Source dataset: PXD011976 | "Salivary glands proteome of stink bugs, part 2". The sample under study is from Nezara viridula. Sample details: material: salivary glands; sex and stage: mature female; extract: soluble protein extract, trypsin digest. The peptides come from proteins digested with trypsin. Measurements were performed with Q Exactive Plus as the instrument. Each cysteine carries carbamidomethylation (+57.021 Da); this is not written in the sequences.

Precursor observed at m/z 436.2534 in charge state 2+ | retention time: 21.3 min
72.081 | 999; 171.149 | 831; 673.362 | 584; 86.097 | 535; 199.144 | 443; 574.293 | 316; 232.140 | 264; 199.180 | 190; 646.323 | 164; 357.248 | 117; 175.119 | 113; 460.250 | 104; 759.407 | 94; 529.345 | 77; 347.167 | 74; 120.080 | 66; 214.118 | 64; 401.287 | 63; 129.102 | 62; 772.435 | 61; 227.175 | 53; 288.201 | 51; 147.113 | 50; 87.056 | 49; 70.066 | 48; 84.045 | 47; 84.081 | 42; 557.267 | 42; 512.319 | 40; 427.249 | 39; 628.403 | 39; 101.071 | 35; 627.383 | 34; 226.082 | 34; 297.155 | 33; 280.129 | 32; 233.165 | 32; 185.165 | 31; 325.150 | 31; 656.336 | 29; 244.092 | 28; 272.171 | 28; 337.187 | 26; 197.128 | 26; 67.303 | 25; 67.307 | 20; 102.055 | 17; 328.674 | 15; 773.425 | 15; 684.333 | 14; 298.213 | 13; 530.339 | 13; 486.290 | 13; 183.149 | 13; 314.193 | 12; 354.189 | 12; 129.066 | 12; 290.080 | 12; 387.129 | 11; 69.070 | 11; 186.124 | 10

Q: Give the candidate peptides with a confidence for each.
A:
1. VVVNLN[Deamidated]GR (prob. 0.99)

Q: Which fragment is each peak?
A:
* 175.12 = y1
* 232.14 = y2
* 347.17 = y3
* 460.25 = y4
* 574.29 = y5
* 673.36 = y6
* 337.19 = y6++
* 772.44 = y7
* 199.14 = b2
* 298.21 = b3
* 557.27 = y5-NH3
* 656.34 = y6-NH3
* 328.67 = y6-NH3++
* 171.15 = a2
* 427.25 = precursor-H2O++
* 186.12 = int. VN-CO
* 214.12 = int. VN
* 72.08 = imm. V
* 86.10 = imm. L/I
* 87.06 = imm. N

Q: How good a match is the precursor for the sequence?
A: m/z (calc) = 436.2534; error = -0.1 ppm.

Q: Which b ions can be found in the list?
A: b2 and b3.

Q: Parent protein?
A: 40S ribosomal protein S15a (NEZAVI_LOCUS12258, A0A9P0HLJ4), residues 61 to 68.

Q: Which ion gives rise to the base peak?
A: Ion: imm. V. m/z: 72.081. Corresponds to the immonium ion of valine.